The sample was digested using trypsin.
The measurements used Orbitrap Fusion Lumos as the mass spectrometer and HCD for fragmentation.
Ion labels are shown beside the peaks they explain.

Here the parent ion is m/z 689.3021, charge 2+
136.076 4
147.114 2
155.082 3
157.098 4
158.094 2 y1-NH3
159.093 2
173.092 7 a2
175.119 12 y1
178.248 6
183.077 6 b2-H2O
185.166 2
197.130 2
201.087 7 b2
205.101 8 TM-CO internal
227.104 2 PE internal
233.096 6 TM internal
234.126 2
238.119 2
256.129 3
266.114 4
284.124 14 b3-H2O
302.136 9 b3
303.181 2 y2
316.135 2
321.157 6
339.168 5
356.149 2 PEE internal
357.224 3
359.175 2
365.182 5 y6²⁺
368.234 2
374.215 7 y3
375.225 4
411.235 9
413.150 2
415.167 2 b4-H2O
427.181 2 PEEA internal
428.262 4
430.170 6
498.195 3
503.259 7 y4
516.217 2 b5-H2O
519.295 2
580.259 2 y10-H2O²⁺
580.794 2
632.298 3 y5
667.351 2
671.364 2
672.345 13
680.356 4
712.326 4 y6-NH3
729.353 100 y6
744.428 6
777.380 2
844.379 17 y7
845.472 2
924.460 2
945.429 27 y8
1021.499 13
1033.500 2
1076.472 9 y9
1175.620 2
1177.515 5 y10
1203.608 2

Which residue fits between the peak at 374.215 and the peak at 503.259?
The spacing of 129.044 matches glutamate (E), whose residue mass is 129.043.

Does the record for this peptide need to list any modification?
Modifications to report: none.

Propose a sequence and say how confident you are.
EATMTDPEEAQR
Certainty: almost certain